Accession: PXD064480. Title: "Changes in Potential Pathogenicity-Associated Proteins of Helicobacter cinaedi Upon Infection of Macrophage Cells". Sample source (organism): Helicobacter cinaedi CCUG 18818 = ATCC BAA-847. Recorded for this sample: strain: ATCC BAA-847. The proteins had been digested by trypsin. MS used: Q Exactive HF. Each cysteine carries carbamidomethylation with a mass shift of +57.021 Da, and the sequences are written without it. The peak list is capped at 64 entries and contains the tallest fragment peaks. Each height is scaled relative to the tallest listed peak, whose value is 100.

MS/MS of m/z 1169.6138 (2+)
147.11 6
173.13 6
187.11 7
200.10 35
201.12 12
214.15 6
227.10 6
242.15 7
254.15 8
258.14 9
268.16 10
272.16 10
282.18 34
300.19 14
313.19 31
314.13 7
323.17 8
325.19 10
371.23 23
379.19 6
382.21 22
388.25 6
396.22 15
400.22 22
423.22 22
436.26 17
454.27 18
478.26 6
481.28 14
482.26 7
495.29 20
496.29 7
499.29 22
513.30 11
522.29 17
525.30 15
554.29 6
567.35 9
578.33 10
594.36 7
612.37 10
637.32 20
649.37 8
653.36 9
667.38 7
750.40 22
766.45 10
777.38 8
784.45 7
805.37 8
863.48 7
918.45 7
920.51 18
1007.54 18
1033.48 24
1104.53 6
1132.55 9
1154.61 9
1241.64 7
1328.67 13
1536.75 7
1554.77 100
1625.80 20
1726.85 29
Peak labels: 147.11 -> y1, 423.22 -> y3, 522.29 -> y4, 637.32 -> y5, 750.40 -> y6, 863.48 -> y7, 920.51 -> y8, 1007.54 -> y9, 1154.61 -> y10, 1241.64 -> y11, 1328.67 -> y12, 1554.77 -> y14, 1625.80 -> y15, 1726.85 -> y16, 187.11 -> b2, 300.19 -> b3, 371.23 -> b4, 499.29 -> b5, 612.37 -> b6, 784.45 -> b8, 258.14 -> y2-H2O, 1536.75 -> y14-H2O, 282.18 -> b3-H2O, 481.28 -> b5-H2O, 482.26 -> b5-NH3, 594.36 -> b6-H2O, 766.45 -> b8-H2O, 173.13 -> internal SI-CO, 200.10 -> internal AQ, 201.12 -> internal SI, 214.15 -> internal QI-CO, 227.10 -> internal PE, 242.15 -> internal QI, 254.15 -> internal SIA-H2O, 272.16 -> internal SIA, 313.19 -> internal IAQ, 314.13 -> internal PES, 400.22 -> internal SIAQ
Proposed peptide: VSIAQITAPESSFSGLLDVFEK - 99%
Monoisotopic mass: 2337.2104 Da
Precursor mass error: +1.1 ppm
Explained intensity: 69%
Backbone bonds with an ion: 18 of 21
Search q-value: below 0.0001
Protein's organism: Helicobacter cinaedi
Precursor neutral mass: 2337.213 Da